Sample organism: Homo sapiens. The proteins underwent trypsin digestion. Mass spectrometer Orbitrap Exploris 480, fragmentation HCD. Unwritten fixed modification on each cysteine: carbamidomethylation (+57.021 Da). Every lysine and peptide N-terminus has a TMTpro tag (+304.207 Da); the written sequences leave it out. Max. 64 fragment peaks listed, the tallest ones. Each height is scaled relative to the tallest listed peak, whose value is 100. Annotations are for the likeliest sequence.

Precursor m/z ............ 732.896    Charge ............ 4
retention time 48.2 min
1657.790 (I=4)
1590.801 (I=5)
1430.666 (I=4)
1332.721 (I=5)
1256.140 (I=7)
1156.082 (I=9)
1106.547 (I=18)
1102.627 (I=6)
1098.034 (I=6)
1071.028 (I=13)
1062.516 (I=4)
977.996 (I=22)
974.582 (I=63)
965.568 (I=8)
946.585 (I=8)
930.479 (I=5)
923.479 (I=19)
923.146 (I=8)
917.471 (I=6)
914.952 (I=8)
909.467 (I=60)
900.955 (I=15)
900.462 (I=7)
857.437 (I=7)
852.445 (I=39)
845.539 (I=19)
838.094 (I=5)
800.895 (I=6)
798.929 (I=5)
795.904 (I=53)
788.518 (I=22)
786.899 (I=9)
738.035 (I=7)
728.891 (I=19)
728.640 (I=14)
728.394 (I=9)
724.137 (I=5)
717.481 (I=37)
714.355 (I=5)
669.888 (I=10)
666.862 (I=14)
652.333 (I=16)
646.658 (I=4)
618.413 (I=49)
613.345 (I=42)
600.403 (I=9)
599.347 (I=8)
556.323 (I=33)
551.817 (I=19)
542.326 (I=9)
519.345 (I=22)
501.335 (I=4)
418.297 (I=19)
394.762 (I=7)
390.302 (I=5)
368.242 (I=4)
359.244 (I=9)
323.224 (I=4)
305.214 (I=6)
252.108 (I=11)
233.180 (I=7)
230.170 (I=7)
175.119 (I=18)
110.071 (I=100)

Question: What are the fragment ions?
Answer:
y1 +R	175.12
y3^2 +QK	368.24
y5 +TE	965.57
y6 +H	1102.63
y6^2	551.82
y8 +TE	1332.72
y8^2	666.86
y10 +EE	1590.80
y10^2	795.90
y11^2 +I	852.45
y12^2 +N	909.47
y13^2 +H	978.00
y13^3	652.33
y15^2 +GE	1071.03
y15^3	714.36
y16^2 +A	1106.55
y16^3	738.04
y17^2 +V	1156.08
y19^2 +TV	1256.14
b1 +I	418.30
b2 +T	519.35
b3 +V	618.41
b4 +V	717.48
b5 +A	788.52
b6 +G	845.54
b7 +E	974.58
b8^2 +H	556.32
b9^2 +N	613.35
b10^2 +I	669.89
b12^2 +EE	798.93
y10-H2O^2	786.90
y12-H2O^2	900.46
y12-NH3^2	900.96
y15-NH3^2	1062.52
y16-NH3^2	1098.03
b2-H2O	501.34
b3-H2O	600.40
a1	390.30
a7	946.59
precursor-H2O^4	728.39
precursor-NH3^4	728.64
internal HN	252.11
imm H	110.07
cleaved tag	305.21
precursor-NH3^4 iso1	728.89

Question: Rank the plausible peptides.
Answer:
  ITVVAGEHNIEETEHTEQKR 99%